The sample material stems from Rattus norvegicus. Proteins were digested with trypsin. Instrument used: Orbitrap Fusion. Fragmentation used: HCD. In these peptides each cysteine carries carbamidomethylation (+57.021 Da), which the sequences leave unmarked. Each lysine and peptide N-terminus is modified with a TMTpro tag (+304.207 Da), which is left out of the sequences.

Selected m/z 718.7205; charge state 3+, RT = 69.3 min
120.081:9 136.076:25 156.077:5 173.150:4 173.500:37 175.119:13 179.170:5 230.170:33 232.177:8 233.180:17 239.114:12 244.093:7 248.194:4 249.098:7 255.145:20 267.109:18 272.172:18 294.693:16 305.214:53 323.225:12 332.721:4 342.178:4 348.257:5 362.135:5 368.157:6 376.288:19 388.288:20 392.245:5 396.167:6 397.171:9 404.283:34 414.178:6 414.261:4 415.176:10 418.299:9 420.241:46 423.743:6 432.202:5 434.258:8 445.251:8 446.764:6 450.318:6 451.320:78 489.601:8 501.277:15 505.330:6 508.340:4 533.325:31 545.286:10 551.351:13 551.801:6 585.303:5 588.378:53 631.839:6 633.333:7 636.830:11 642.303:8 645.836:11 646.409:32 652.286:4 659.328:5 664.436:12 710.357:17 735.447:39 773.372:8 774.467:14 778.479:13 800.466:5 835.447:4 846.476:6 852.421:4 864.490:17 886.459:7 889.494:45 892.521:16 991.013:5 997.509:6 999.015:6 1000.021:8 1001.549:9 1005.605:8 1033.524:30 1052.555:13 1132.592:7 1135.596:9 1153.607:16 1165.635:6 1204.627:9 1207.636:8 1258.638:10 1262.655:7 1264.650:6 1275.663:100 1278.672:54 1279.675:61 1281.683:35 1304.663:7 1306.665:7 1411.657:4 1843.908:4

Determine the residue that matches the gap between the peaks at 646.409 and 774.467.
The difference is 128.058, which corresponds to glutamine (Q), residue mass 128.059.

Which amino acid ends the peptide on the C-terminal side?
That is lysine (K).

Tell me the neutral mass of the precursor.
Take the m/z, subtract 1.00728, multiply what remains by 3, and you get 2153.140 Da.

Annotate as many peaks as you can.
y1+ 451.320, y2+ 588.378, y2++ 294.693, y3+ 735.447, y4+ 864.490, y5+ 1001.549, y5++ 501.277, y6++ 551.801, y7++ 633.333, b1+ 420.241, b2+ 533.325, b3+ 646.409, b4+ 774.467, b5+ 889.494, b6+ 1052.555, b7+ 1153.607, b8++ 645.836, b9++ 710.357, b11++ 852.421, y4-H2O+ 846.476, y4-H2O++ 423.743, b7-H2O+ 1135.596, b8-H2O++ 636.830, a1+ 392.245, a2+ 505.330, internal THE 368.157, internal HEF-H2O 396.167, internal HEF 414.178, imm. F 120.081, imm. Y 136.076, intact tag 305.214

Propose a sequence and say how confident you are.
DILQDYTHEFHK (firm)

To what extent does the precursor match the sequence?
The error is -0.3 ppm relative to the theoretical m/z of 718.7207.

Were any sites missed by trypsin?
Count: 0.